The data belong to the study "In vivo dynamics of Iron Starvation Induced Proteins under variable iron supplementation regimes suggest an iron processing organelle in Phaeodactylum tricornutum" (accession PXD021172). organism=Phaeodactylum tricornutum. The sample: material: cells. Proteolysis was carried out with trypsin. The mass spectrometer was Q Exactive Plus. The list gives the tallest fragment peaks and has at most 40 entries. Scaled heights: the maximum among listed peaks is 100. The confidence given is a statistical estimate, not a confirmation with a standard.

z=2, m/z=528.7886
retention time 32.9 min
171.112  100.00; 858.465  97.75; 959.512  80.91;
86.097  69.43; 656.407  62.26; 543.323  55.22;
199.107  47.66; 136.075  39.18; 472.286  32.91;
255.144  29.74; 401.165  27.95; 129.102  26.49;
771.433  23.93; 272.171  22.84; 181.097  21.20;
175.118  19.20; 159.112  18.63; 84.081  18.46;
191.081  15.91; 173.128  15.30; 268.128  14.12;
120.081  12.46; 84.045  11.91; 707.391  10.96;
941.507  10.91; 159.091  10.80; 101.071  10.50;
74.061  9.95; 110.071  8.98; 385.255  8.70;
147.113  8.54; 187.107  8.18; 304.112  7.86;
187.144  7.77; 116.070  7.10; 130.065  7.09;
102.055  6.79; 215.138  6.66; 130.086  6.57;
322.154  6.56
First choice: PTSDLASLPR, probability 0.99
PTMs: none
Monoisotopic mass: 1055.5611 Da
Mass error: +1.4 ppm
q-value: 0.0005
Source protein: Gfo/Idh/MocA-like oxidoreductase N-terminal domain-containing protein (PHATRDRAFT_49287, B7GA38)
Location: 64-73
Assigned peaks: 171.112: a_2 | 858.465: y_8 | 959.512: y_9 | 86.097: imm L/I | 656.407: y_6 | 543.323: y_5 | 199.107: b_2 | 472.286: y_4 | 255.144: y_2-NH3 | 401.165: b_4 | 771.433: y_7 | 272.171: y_2 | 181.097: b_2-H2O | 175.118: y_1 | 268.128: b_3-H2O | 941.507: y_9-H2O | 74.061: imm T | 385.255: y_3 | 304.112: int TSD